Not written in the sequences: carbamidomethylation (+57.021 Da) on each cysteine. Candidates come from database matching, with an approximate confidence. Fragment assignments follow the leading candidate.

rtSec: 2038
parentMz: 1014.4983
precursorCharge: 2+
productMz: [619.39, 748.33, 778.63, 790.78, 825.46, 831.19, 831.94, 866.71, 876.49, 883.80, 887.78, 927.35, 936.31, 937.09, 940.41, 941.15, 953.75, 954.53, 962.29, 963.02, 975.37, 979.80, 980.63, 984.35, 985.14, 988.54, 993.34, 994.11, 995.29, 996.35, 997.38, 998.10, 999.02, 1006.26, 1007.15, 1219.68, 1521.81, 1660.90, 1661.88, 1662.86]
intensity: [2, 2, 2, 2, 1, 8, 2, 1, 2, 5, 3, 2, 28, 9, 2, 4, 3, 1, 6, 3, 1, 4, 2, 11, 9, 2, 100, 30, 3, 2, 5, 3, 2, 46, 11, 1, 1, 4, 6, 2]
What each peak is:
m/z 619.39: y6
m/z 748.33: y7
m/z 876.49: y8
m/z 1660.90: y15
m/z 831.19: y15++
m/z 887.78: y16++
m/z 936.31: y17++
m/z 988.54: y9-NH3
Peptide call: (+43.01)-NPLPSKETIEQEKQAGES (tentative, 40%)
Neutral mass: 2026.982 Da

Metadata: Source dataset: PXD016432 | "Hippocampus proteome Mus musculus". Biological source: Mus musculus. The enzyme used for digestion was trypsin. Fragmentation was carried out by CID, with Orbitrap Fusion ETD as the instrument. Expect fragment mass errors of up to 0.5 m/z.